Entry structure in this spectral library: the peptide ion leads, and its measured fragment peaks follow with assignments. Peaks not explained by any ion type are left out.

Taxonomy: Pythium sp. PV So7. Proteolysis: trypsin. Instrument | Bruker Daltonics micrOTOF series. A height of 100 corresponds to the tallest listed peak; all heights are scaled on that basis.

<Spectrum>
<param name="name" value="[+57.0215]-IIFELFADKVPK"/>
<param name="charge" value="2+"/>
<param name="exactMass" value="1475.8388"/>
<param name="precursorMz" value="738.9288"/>
<peak_mz>431.2672 471.3222 515.2802 560.3019 586.3513 597.3400 657.3955 673.3938 804.4516 917.5392 1046.5898 1134.6389 1193.6525 1233.6932 1306.7435 1307.7518 1476.8573</peak_mz>
<rel>4.2 5.0 1.8 11.2 1.9 1.2 4.2 6.2 8.3 7.7 5.3 1.3 32.0 10.7 1.6 2.1 100.0</rel>
<label>"b3" "y4" "y9-NH3(2+)" "b4" "y5" "y10(2+)" "y6" "b5" "y7" "y8" "y9" "b9" "y10" "b10" "y11" "y11+i" "p"</label>
</Spectrum>
Chance of being right: 0.85